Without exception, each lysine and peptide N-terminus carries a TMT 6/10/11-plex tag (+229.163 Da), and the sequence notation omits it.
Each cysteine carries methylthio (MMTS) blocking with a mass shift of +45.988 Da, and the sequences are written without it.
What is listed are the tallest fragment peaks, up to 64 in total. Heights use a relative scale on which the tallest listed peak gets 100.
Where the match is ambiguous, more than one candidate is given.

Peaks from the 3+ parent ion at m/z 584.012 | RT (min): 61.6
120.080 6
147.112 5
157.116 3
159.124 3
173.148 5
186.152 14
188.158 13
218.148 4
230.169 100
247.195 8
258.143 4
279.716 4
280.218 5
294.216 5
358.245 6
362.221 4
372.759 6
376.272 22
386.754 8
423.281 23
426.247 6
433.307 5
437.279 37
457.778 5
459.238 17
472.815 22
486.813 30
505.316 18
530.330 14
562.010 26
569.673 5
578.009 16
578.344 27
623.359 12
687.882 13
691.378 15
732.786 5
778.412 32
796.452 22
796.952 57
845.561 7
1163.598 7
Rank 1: KAGGTVSGEEK (99%)
Calculated mass: 1749.0241 Da | Precursor neutral mass: 1749.014 Da | Order not fixed by the main ion series: A2-G3, G8-E9
Labelled peaks: 230.169 -> tag ion; 258.143 -> internal GTV; 294.216 -> b(1)(2+); 358.245 -> b(3)(2+); 376.272 -> y(1); 386.754 -> b(4)(2+); 437.279 -> b(5)(2+); 486.813 -> b(6)(2+); 505.316 -> y(2); 530.330 -> b(7)(2+); 578.009 -> precursor-H2O(3+); 578.344 -> precursor-H2O(3+)+i; 623.359 -> b(9)(2+); 687.882 -> b(10)(2+); 691.378 -> y(4); 778.412 -> y(5); 1163.598 -> y(10)

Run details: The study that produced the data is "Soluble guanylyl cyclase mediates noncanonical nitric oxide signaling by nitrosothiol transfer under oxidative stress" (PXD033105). Species in the dataset: Mus musculus and Rattus norvegicus. Protein digestion was performed with trypsin. These spectra were measured on Q Exactive HF.